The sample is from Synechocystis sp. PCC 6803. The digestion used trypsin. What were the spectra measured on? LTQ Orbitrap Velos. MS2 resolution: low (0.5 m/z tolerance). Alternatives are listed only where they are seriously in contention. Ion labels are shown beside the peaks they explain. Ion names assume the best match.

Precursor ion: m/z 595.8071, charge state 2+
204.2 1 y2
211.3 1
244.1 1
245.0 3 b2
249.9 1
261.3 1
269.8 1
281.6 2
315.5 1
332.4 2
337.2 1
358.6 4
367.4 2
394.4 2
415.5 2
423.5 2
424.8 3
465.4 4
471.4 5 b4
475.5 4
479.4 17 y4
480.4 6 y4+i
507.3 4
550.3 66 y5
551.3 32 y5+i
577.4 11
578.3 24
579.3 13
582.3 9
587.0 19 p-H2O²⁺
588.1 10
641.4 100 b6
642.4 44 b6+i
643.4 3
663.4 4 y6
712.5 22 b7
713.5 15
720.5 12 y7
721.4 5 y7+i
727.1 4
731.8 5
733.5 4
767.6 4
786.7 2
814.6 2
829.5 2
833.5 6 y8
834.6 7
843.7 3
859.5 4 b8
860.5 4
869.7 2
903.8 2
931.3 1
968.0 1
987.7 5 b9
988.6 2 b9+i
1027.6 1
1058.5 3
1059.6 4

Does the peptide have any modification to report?
No modifications to list.

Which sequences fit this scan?
  DEILGLAFQAN - 99%

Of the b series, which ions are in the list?
b2, b4, b6, b7, b8 and b9.

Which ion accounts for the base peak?
mz=641.4; ion=b6; description=the first 6 residues (DEILGL), charge 1+

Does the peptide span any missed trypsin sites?
There are none.